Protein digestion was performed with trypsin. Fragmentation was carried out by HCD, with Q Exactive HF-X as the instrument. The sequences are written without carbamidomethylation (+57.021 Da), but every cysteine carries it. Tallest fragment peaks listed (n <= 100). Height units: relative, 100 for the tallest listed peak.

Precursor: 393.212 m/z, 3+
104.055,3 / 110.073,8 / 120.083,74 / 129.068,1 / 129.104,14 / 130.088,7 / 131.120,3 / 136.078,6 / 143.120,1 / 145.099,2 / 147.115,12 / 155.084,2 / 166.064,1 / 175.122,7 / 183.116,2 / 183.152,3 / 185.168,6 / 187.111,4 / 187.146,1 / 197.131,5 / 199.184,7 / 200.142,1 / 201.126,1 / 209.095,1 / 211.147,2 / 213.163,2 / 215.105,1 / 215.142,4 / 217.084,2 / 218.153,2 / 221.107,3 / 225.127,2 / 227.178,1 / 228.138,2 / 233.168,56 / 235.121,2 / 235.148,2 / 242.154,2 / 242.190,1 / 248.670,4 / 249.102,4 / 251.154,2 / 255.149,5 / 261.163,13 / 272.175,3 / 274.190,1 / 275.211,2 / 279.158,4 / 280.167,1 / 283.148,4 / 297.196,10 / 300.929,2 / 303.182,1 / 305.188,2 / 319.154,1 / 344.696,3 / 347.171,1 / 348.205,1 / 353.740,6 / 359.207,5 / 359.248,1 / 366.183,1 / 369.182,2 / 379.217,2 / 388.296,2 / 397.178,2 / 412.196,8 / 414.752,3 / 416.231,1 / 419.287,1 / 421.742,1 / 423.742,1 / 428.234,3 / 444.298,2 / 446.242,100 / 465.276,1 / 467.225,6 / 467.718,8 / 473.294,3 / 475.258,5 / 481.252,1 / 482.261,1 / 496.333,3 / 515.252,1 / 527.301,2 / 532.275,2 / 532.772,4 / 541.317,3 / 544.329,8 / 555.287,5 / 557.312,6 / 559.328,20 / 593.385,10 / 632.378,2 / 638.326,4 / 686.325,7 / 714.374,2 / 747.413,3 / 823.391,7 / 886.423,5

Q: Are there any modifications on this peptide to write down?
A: No, there is none to report.

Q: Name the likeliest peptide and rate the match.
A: ILQHMSYSAK
Estimated probability: 0.99

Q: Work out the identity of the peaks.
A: 104.055 is imm(M) | 110.073 is imm(H) | 129.104 is y(1)-H2O | 130.088 is y(1)-NH3 | 136.078 is imm(Y) | 147.115 is y(1) | 199.184 is a(2) | 200.142 is y(2)-H2O | 201.126 is y(2)-NH3 | 218.153 is y(2) | 227.178 is b(2) | 305.188 is y(3) | 412.196 is y(7) 2+ | 467.225 is y(8)-H2O 2+ | 467.718 is y(8)-NH3 2+ | 532.772 is y(9) 2+ | 555.287 is y(5) | 686.325 is y(6) | 823.391 is y(7)

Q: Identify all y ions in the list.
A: y1, y2, y3, y5, y6, y7 and y9.